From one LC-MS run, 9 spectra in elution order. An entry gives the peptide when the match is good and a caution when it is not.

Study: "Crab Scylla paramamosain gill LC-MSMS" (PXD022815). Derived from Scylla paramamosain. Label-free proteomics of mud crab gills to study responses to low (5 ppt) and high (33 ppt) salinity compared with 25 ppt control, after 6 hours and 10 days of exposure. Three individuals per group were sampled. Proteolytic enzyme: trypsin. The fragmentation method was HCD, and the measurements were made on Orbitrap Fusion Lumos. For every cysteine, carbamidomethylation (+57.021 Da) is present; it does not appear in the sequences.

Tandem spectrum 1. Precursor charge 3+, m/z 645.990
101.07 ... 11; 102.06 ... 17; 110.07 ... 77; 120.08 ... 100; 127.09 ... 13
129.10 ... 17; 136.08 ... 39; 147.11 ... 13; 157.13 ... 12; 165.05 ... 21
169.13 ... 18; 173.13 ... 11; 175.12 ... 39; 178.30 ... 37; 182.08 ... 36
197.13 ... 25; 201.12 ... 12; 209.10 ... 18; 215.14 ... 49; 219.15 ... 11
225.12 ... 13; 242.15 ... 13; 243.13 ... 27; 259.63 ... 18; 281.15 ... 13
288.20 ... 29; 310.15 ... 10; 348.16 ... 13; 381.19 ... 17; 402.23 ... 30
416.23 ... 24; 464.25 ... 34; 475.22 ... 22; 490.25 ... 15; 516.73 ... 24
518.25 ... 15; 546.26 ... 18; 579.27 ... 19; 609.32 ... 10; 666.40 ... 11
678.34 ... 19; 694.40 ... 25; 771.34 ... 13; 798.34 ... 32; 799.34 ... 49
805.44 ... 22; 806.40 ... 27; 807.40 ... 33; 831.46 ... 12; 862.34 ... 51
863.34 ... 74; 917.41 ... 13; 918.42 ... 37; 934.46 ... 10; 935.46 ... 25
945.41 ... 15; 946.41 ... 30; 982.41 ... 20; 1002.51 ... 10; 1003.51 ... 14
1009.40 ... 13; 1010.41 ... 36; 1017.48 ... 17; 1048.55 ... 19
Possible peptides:
1. HATAHVN(deam)GQDVPVYDAIK: probable, 85%
2. other: unlikely, 15%
Ion assignments:
101.07 → Q immonium
110.07 → H immonium
129.10 → y1-H2O+
136.08 → Y immonium
147.11 → y1+
209.10 → b2+
259.63 → b5++
310.15 → b3+
381.19 → b4+
490.25 → a5+
516.73 → b10++
518.25 → b5+
609.32 → y5+
805.44 → y7+
917.41 → b9+
1002.51 → y9-NH3+

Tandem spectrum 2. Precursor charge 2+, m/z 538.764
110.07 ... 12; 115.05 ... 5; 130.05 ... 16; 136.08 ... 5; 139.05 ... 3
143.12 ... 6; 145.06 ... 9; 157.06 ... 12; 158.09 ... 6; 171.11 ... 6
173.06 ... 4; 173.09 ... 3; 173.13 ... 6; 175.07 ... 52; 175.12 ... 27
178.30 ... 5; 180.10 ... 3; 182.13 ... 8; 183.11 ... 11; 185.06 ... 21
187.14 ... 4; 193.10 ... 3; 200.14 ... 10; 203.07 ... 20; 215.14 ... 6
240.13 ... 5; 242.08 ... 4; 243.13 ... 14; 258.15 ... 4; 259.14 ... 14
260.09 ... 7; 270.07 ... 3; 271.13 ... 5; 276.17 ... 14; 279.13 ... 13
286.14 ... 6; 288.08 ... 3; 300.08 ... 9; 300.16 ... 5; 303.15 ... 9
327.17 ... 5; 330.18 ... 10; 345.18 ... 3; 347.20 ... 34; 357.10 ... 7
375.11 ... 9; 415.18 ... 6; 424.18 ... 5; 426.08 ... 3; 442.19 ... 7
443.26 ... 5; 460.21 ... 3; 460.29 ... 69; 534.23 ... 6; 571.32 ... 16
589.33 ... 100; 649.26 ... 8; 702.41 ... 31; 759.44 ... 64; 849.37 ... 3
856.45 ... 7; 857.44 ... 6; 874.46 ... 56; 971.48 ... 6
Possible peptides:
1. DSDGLELATR: confident, 99%
Ion assignments:
143.12 → int GL-CO
145.06 → int DG-CO
158.09 → y1-NH3+
171.11 → int GL
173.06 → int DG
173.09 → int AT
175.07 → a2+
175.12 → y1+
185.06 → b2-H2O+
203.07 → b2+
215.14 → int LE-CO
242.08 → int SDG-H2O
243.13 → int LE
259.14 → y2-NH3+
260.09 → int SDG
276.17 → y2+
286.14 → int DGL
300.08 → b3-H2O+
300.16 → int GLE
330.18 → y3-NH3+
347.20 → y3+
357.10 → b4-H2O+
375.11 → b4+
415.18 → int DGLE
443.26 → y4-NH3+
460.29 → y4+
571.32 → y5-H2O+
589.33 → y5+
702.41 → y6+
759.44 → y7+
856.45 → y8-H2O+
857.44 → y8-NH3+
874.46 → y8+

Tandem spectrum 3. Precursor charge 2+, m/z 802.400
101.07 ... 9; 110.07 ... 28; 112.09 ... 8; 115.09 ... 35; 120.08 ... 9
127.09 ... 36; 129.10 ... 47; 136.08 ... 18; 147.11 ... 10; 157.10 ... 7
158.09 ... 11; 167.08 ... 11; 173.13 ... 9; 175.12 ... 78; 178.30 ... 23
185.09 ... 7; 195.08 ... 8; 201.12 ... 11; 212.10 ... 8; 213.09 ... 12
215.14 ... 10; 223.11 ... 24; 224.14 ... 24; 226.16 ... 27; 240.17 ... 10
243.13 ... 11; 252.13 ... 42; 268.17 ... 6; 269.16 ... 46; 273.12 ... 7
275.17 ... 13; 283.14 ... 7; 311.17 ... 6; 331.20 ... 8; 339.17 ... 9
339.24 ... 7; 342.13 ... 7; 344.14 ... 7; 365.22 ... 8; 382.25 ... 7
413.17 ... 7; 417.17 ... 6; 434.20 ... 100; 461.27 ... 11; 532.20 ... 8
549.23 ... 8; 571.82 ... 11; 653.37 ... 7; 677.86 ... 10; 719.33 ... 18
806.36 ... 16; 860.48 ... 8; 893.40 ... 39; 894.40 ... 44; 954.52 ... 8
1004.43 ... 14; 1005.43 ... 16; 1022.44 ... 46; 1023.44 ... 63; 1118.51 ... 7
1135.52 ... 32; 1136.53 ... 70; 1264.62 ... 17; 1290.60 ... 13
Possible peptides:
1. LSPK(carb)IESSGLDGSDR: probable, 90%
Ion assignments:
112.09 → R-NH3 immonium
158.09 → y1-NH3+
173.13 → a2+
175.12 → y1+
201.12 → b2+
273.12 → y2-NH3+
382.25 → int PK(carb)I
417.17 → y4-NH3+
434.20 → y4+
532.20 → y5-NH3+
549.23 → y5+
719.33 → y7+
806.36 → y8+
893.40 → y9+
894.40 → y9+ isotope
1004.43 → y10-H2O+
1005.43 → y10-H2O+ isotope
1022.44 → y10+
1135.52 → y11+

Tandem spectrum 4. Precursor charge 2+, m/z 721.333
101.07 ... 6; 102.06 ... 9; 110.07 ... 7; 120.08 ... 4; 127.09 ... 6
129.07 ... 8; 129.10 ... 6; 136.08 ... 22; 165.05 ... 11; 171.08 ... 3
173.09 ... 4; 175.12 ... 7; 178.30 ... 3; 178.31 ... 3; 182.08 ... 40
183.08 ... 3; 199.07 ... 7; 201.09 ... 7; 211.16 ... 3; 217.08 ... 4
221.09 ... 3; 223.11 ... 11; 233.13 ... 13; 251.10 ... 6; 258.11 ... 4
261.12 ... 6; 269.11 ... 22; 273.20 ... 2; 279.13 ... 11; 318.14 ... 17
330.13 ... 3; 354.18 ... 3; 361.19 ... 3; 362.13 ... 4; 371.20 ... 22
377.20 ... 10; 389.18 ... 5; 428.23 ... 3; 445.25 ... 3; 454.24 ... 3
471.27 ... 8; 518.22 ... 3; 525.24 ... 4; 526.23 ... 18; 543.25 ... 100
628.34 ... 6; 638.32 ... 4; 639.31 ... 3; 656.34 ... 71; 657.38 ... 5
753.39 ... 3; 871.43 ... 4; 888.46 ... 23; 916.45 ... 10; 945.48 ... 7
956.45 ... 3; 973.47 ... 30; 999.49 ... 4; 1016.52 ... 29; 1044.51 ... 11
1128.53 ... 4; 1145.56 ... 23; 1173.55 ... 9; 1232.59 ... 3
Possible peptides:
1. RVDGDLPYGAESY: confident, 99%
Ion assignments:
101.07 → int GA-CO
102.06 → E immonium
129.07 → int GA
136.08 → Y immonium
173.09 → int AE-CO
182.08 → y1+
183.08 → int AE-H2O
199.07 → int ES-H2O
201.09 → int AE
217.08 → int ES
221.09 → int YG
233.13 → int PY-CO
251.10 → y2-H2O+
258.11 → int GAE
261.12 → int PY
269.11 → y2+
318.14 → int PYG
354.18 → b3-NH3+
371.20 → b3+
377.20 → b7++
389.18 → int PYGA
428.23 → b4+
518.22 → int PYGAE
525.24 → b5-H2O+
526.23 → b5-NH3+
543.25 → b5+
628.34 → a6+
638.32 → b6-H2O+
639.31 → b6-NH3+
656.34 → b6+
753.39 → b7+
888.46 → a8+
916.45 → b8+
945.48 → a9+
956.45 → b9-NH3+
973.47 → b9+
1016.52 → a10+
1044.51 → b10+
1145.56 → a11+
1173.55 → b11+

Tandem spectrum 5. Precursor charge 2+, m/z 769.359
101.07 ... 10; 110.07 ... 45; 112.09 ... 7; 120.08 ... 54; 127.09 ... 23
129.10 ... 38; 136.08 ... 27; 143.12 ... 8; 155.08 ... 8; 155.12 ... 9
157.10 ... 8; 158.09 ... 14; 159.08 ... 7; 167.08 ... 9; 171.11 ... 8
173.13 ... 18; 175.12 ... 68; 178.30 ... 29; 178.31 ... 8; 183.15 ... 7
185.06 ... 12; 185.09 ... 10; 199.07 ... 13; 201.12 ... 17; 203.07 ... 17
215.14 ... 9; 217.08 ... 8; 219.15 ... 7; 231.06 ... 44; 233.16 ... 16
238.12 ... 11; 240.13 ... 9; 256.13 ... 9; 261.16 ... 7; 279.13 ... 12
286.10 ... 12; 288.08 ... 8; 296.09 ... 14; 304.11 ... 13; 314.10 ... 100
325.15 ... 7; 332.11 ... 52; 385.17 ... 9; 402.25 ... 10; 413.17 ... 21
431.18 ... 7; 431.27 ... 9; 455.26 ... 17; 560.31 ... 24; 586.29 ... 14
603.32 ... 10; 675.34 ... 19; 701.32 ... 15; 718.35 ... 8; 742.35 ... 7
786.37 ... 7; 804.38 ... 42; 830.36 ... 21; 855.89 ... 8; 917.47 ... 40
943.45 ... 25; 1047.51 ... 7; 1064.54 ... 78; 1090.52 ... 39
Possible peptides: none found

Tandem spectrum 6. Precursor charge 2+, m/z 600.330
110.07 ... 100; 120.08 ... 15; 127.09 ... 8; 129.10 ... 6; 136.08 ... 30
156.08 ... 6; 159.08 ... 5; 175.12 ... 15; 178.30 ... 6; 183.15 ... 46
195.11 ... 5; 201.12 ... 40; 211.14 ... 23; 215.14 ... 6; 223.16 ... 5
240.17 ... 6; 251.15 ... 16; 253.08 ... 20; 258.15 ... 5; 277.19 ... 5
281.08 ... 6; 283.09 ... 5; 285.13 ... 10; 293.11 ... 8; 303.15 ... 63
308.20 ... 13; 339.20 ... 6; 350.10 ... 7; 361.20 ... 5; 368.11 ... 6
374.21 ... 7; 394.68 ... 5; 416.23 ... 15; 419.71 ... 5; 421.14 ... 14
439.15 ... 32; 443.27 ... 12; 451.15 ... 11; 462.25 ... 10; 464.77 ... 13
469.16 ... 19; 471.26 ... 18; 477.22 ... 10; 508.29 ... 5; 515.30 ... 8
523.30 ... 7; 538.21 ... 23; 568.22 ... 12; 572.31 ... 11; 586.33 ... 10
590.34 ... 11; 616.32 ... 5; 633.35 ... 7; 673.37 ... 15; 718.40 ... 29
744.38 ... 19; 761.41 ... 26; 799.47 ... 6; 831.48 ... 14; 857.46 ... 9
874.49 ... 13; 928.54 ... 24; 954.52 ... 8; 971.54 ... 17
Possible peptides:
1. DIPIQK(carb)TWR: probable, 90%
Ion assignments:
175.12 → y1+
201.12 → a2+
361.20 → y2+
462.25 → y3+
616.32 → y4-NH3+
633.35 → y4+
744.38 → y5-NH3+
761.41 → y5+
857.46 → y6-NH3+
874.49 → y6+
954.52 → y7-NH3+
971.54 → y7+

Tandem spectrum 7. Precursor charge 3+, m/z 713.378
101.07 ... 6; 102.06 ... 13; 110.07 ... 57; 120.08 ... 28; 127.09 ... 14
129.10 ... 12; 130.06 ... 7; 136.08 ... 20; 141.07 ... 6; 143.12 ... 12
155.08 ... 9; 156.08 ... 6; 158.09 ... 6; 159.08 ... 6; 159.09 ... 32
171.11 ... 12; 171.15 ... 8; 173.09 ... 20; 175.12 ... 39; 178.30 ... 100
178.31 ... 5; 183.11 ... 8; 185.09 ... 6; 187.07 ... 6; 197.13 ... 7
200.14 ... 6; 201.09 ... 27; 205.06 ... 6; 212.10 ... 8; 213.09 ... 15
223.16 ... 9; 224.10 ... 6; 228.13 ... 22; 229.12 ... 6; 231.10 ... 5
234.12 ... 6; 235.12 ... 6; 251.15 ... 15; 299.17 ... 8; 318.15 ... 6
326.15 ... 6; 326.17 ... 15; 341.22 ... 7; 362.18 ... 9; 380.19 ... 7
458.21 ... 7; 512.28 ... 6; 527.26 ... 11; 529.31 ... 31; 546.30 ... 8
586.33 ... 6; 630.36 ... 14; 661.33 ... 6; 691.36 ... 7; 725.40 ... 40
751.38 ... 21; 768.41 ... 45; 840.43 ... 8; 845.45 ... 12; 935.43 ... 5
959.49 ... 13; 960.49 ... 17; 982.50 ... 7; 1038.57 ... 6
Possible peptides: no peptide assigned

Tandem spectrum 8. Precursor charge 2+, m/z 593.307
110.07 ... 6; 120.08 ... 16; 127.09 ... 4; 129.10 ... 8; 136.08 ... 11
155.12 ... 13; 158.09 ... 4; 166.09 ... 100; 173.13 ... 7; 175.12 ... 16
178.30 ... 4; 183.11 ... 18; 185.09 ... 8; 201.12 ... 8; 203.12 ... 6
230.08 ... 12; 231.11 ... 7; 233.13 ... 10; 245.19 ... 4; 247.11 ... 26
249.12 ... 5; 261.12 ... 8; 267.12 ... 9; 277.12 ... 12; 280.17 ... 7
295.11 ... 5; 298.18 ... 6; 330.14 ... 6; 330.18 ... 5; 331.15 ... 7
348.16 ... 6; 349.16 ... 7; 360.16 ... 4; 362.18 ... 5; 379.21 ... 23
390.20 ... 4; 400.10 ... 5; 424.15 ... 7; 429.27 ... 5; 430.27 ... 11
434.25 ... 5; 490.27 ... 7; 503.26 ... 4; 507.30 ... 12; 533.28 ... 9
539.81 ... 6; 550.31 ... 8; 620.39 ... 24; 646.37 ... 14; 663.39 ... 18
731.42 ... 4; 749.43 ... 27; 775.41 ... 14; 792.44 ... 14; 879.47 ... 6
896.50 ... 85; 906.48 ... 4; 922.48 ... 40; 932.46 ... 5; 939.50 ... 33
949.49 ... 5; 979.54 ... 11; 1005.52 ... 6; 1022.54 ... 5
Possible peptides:
1. VM(ox)FELK(carb)GFR: probable, 85%
2. other: unlikely, 15%
Ion assignments:
120.08 → F immonium
158.09 → y1-NH3+
175.12 → y1+
183.11 → b2-CH4SO+
247.11 → b2+
330.18 → b3-CH4SO+
362.18 → y3-NH3+
379.21 → y3+
390.20 → int FEL
424.15 → int M(ox)FE
533.28 → y4-NH3+
550.31 → y4+
646.37 → y5-NH3+
663.39 → y5+
775.41 → y6-NH3+
792.44 → y6+
922.48 → y7-NH3+
939.50 → y7+
1022.54 → y8-CH4SO+

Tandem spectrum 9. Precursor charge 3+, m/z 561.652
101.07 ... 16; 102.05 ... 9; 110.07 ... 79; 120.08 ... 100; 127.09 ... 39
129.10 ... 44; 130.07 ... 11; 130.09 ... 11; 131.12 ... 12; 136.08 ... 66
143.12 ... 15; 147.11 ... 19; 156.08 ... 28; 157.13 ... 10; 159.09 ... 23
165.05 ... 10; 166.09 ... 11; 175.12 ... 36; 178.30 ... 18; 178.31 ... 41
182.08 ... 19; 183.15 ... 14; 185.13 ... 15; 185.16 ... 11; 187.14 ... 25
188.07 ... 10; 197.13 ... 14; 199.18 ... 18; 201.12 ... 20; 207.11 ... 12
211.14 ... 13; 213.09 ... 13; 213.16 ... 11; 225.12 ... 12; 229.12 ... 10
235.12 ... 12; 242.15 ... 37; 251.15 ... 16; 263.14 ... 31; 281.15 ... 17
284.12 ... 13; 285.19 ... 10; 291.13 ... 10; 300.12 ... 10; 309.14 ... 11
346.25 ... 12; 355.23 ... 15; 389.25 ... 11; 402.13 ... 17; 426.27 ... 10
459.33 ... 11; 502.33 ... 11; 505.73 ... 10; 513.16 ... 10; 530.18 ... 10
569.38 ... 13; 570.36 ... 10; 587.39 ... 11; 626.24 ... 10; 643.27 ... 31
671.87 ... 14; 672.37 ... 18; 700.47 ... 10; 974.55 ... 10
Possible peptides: no peptide assigned